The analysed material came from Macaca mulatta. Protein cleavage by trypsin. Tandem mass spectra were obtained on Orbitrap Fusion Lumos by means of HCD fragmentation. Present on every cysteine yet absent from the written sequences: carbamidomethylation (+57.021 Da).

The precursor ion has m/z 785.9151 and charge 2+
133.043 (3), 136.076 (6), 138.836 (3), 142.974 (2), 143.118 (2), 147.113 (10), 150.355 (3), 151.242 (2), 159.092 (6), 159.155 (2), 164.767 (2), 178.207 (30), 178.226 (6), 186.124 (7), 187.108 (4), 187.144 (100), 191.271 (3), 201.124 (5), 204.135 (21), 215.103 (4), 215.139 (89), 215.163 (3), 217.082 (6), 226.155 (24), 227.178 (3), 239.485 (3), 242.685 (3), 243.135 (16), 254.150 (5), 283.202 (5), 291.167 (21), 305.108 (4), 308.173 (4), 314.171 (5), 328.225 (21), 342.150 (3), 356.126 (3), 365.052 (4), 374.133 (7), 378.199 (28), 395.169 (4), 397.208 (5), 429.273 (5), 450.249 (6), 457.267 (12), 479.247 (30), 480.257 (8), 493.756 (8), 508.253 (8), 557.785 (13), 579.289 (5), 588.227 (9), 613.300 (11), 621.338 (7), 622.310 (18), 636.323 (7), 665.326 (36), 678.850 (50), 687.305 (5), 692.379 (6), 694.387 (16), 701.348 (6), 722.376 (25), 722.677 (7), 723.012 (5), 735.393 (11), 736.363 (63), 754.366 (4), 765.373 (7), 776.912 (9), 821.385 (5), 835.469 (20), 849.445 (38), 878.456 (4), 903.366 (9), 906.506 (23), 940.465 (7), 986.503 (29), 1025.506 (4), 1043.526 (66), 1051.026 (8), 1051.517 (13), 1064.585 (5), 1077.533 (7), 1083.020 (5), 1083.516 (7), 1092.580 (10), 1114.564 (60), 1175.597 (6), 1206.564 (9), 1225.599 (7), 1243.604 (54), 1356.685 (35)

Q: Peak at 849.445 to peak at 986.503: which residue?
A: The separation is 137.058, consistent with histidine (H) at residue mass 137.059.

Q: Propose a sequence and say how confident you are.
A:
* TLLEAGHIAWTSSGK (0.99)

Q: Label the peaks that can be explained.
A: 147.113 [y1] | 204.135 [y2] | 291.167 [y3] | 378.199 [y4] | 479.247 [y5] | 665.326 [y6] | 736.363 [y7] | 849.445 [y8] | 986.503 [y9] | 493.756 [y9^2+] | 1043.526 [y10] | 1114.564 [y11] | 557.785 [y11^2+] | 1243.604 [y12] | 622.310 [y12^2+] | 1356.685 [y13] | 678.850 [y13^2+] | 735.393 [y14^2+] | 215.139 [b2] | 328.225 [b3] | 457.267 [b4] | 835.469 [b8] | 906.506 [b9] | 1092.580 [b10] | 186.124 [y2-H2O] | 187.108 [y2-NH3] | 1225.599 [y12-H2O] | 613.300 [y12-H2O^2+] | 187.144 [a2] | 429.273 [a4] | 1064.585 [a10] | 776.912 [precursor-H2O^2+] | 227.178 [int LL] | 243.135 [int LE] | 308.173 [int GHI] | 314.171 [int LEA] | 395.169 [int EAGH] | 159.092 [immonium W]

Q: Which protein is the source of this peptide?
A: Apolipoprotein B-100 (APOB, F7CEU1), residues 2908 to 2922; it is shared, with other genes numbering 1.

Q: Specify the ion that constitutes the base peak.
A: m/z 187.144 is due to a2, that is, the first 2 residues (TL), charge 1+, minus CO.

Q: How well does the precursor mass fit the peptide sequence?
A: The calculated m/z is 785.9148, so the error is +0.3 ppm.

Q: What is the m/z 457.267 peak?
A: m/z 457.267: b4, the first 4 residues (TLLE), charge 1+.